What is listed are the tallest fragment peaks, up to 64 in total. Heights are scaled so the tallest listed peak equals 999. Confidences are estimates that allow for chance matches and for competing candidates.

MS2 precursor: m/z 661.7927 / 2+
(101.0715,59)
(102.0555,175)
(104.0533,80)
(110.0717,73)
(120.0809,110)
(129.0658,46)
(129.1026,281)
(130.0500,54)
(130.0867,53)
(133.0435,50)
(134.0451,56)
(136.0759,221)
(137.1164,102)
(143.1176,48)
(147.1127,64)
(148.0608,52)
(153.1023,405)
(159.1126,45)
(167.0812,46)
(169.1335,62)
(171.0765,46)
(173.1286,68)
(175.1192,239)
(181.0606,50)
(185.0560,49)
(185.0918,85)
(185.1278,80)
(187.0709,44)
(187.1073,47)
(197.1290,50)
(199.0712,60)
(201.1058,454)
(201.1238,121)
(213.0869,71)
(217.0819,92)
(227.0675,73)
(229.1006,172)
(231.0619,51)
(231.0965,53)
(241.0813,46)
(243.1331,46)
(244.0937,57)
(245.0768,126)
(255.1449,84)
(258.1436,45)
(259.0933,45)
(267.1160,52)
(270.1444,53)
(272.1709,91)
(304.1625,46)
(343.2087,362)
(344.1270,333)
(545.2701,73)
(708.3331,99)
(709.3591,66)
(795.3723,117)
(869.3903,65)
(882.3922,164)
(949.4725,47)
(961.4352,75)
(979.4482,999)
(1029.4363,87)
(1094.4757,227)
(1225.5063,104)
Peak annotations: y1 at 175.1192; y2 at 272.1709; y3 at 343.2087; y5 at 545.2701; y6 at 708.3331; y7 at 795.3723; y8 at 882.3922; y9 at 979.4482; y10 at 1094.4757; y11 at 1225.5063; b2 at 229.1006; b3 at 344.1270; y2-NH3 at 255.1449; y9-H2O at 961.4352; a2 at 201.1058; internal PS-H2O at 167.0812; internal PS at 185.0918; internal DA at 187.0709; internal DP at 213.0869; imm. M at 104.0533; imm. Y at 136.0759
Match: PMDPSSYSDAPR (near certain)
Molecular formula: C55H83N15O21S | Monoisotopic mass: 1321.5609 Da | Error: +7.5 ppm | Explained intensity: 55% | Bonds covered: 10 of 11 | From protein: Polyglutamine-binding protein 1 (PQBP1, O60828) | Residues: 203-214 | Taxon: Homo sapiens | Precursor neutral mass: 1321.571 Da | Order not shown by the fragments: S8-D9

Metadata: Sample species: Homo sapiens. Conditions of this sample: material: breast tumour tissue (FFPE) spiked with super-SILAC mix. The experiment used HCD for fragmentation.